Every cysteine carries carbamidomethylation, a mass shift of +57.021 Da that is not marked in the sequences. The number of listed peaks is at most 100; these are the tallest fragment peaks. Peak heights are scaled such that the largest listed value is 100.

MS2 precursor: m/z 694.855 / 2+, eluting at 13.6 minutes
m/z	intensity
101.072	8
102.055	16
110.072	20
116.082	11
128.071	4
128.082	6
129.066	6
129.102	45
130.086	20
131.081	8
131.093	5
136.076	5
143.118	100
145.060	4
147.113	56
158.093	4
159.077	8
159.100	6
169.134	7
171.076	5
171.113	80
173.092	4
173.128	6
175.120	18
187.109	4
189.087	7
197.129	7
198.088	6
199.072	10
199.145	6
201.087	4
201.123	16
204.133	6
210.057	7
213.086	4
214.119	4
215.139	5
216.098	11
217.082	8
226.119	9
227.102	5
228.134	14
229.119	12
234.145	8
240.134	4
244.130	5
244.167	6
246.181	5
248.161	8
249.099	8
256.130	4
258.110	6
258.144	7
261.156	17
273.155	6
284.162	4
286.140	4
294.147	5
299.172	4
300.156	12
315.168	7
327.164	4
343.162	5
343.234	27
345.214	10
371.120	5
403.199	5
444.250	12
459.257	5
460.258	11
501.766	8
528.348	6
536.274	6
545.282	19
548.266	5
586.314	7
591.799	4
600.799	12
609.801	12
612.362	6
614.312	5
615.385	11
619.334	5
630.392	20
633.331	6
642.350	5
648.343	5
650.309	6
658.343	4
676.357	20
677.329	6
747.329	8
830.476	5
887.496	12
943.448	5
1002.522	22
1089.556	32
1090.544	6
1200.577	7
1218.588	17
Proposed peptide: AVESN[Deamidated]GSQSGKPVK
Assignment confidence: 0.99
Molecular formula: C57H97N17O23 | Calculated mass: 1387.6943 Da | Bonds covered: 10 of 13 | Protein match: Peptidyl-prolyl cis-trans isomerase 3 (cyn-3, P52011) | Protein positions: 148-161 | Precursor neutral mass: 1387.695 Da
Assigned peaks: 147.113 y1; 246.181 y2; 343.234 y3; 528.348 y5; 615.385 y6; 830.476 y8; 887.496 y9; 444.250 y9^2; 1002.522 y10; 501.766 y10^2; 1089.556 y11; 545.282 y11^2; 1218.588 y12; 609.801 y12^2; 171.113 b2; 300.156 b3; 129.102 y1-H2O; 130.086 y1-NH3; 536.274 y11-H2O^2; 1200.577 y12-H2O; 600.799 y12-H2O^2; 143.118 a2; 145.060 GS internal; 169.134 PV-CO internal; 189.087 ES-CO internal; 197.129 PV internal; 198.088 SQ-H2O internal; 199.072 ES-H2O internal; 201.123 VE-CO internal; 216.098 SQ internal; 217.082 ES internal; 229.119 VE internal; 273.155 SGK internal; 101.072 imm(Q); 102.055 imm(E)

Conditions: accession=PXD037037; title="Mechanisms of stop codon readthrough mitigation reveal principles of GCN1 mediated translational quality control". Species in the dataset: Caenorhabditis elegans and Homo sapiens. Proteins were proteolysed with trypsin. Peptides were fragmented with HCD and the spectra were recorded on Q Exactive HF.